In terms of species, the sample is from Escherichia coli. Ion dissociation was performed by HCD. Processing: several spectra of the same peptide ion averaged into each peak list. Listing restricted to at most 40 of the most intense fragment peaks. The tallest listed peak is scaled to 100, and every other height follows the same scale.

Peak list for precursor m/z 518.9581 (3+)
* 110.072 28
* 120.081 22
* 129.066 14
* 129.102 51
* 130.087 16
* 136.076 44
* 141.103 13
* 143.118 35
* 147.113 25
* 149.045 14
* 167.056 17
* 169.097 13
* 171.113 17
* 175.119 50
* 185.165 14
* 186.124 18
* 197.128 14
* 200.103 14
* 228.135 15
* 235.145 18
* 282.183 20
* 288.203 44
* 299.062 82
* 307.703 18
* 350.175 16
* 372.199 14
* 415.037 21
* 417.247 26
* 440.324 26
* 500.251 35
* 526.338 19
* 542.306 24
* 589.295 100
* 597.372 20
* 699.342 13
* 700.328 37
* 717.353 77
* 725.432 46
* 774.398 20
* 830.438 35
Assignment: (cam)-LKVQAQIQGDEIR
P(correct): 75%
Lower-ranked matches: LK(cam)VQAQIQGDEIR [25%]
From protein: Nucleotide-binding protein YajQ (yajQ, P0A8E7); Organism: Escherichia coli
Fragment ions for the first candidate:
| m/z | ion |
|---|---|
| 141.10 | b2-18^2 |
| 143.12 | a1 |
| 171.11 | b1 |
| 175.12 | y1 |
| 200.10 | internal QA |
| 228.14 | internal VQ |
| 282.18 | b2-17 |
| 288.20 | y2 |
| 350.18 | y6-18^2 |
| 417.25 | y3 |
| 526.34 | b4 |
| 589.30 | y5 |
| 597.37 | b5 |
| 699.34 | y6-18 |
| 700.33 | y6-17 |
| 717.35 | y6 |
| 725.43 | b6 |
| 830.44 | y7 |